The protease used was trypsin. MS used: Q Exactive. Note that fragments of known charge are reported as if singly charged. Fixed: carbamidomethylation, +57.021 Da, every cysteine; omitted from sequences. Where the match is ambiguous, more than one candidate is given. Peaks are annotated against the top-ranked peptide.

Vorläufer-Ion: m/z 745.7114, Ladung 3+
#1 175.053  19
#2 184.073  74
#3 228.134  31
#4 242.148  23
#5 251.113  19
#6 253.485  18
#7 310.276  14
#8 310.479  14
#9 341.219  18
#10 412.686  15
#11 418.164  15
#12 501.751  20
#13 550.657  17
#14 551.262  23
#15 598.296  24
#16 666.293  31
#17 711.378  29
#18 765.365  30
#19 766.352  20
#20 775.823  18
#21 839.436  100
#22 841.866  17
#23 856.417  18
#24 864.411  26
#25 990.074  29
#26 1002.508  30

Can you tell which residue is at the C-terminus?
It is arginine (R).

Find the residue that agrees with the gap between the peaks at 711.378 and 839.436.
A residue mass of 128.059, that of glutamine (Q), matches the observed gap of 128.058.

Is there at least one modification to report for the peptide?
Yes. What should be reported: acetylation on the N-terminus.

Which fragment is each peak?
{"551.262": "y5", "666.293": "y6", "765.365": "y7", "864.411": "y8", "251.113": "b2", "598.296": "b5", "711.378": "b6", "839.436": "b7", "1002.508": "b8", "501.751": "b8(2+)", "228.134": "QV internal", "242.148": "IQ internal", "341.219": "VIQ internal"}

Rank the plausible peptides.
[Acetyl]-AHFTVIQYLQQVVDAMSSR (0.99)

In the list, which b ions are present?
b2, b5, b6, b7 and b8.

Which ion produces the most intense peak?
m/z 839.436 is due to b7, that is, the first 7 residues (AHFTVIQ), charge 1+.